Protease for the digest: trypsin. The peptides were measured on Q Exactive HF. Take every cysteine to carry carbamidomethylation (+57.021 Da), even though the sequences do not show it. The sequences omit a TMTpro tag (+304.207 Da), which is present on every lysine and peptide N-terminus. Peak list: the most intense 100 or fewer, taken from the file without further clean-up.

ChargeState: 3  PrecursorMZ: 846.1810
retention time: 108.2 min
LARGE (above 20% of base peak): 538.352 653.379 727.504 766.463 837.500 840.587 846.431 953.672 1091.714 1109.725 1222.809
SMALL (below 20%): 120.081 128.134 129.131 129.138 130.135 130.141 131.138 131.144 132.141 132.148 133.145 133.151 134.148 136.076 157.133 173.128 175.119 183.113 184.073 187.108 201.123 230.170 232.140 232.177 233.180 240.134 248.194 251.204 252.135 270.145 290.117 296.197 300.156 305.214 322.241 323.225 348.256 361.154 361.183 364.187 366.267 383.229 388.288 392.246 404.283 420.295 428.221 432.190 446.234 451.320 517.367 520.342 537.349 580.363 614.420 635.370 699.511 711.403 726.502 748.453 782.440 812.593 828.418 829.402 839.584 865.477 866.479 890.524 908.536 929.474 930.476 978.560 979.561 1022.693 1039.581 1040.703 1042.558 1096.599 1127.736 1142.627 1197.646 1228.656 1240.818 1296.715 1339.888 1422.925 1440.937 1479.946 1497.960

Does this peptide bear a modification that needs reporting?
None to report.

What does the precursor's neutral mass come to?
2535.521 Da. Working: subtract the proton mass 1.00728 from the m/z, then multiply by 3.

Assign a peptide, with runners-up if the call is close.
VLPLIISSLVTGMAALDSK - confident, 99%

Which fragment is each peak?
128.134 = reporter, 129.131 = reporter, 129.138 = reporter, 130.135 = reporter, 130.141 = reporter, 131.138 = reporter, 131.144 = reporter, 132.141 = reporter, 132.148 = reporter, 133.145 = reporter, 133.151 = reporter, 134.148 = reporter, 173.128 = internal IS-CO, 183.113 = internal IS-H2O, 201.123 = internal IS, 290.117 = internal TGM, 300.156 = internal ALD, 305.214 = cleaved tag, 361.154 = internal TGMA, 404.283 = b(1), 451.320 = y(1), 517.367 = b(2), 520.342 = y(2)-H2O, 538.352 = y(2), 614.420 = b(3), 635.370 = y(3)-H2O, 653.379 = y(3), 699.511 = a(4), 727.504 = b(4), 748.453 = y(4)-H2O, 766.463 = y(4), 812.593 = a(5), 837.500 = y(5), 840.587 = b(5), 890.524 = y(6)-H2O, 908.536 = y(6), 953.672 = b(6), 1022.693 = b(7)-H2O, 1039.581 = y(7), 1040.703 = b(7), 1096.599 = y(8), 1109.725 = b(8)-H2O, 1127.736 = b(8), 1197.646 = y(9), 1222.809 = b(9)-H2O, 1240.818 = b(9), 1296.715 = y(10), 1339.888 = b(10), 1422.925 = b(11)-H2O, 1440.937 = b(11), 1479.946 = b(12)-H2O, 1497.960 = b(12)

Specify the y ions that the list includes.
y1, y2, y3, y4, y5, y6, y7, y8, y9 and y10.

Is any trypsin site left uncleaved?
No site was missed.

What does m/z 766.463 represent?
Peak m/z 766.463 -> y(4): the last 4 residues (LDSK), charge 1+.